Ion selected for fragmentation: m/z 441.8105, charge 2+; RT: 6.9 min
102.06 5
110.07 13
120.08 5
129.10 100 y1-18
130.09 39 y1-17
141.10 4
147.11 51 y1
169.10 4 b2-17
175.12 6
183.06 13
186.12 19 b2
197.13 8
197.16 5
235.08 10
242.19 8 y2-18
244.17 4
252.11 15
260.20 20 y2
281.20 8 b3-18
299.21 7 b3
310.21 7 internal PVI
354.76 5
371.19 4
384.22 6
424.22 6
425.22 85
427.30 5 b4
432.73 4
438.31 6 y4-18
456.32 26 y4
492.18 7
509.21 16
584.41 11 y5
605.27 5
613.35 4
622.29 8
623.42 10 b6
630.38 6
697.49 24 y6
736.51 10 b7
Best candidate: GKLKPVIK (0.98)
Modifications: none
Chemical formula: C42H79N11O9
Monoisotopic mass: 881.6062 Da
Precursor mass error: +0.3 ppm
Share of listed intensity explained: 60%
Organism: Homo sapiens
Measured neutral mass: 881.606 Da
Order not fixed by the main ion series: G1-K2, P5-V6

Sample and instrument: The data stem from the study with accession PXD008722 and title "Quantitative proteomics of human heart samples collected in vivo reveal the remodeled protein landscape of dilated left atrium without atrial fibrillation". Sample species: Homo sapiens. Peptides were produced with trypsin as the protease. Peptides were fragmented with HCD and the spectra were recorded on Q Exactive.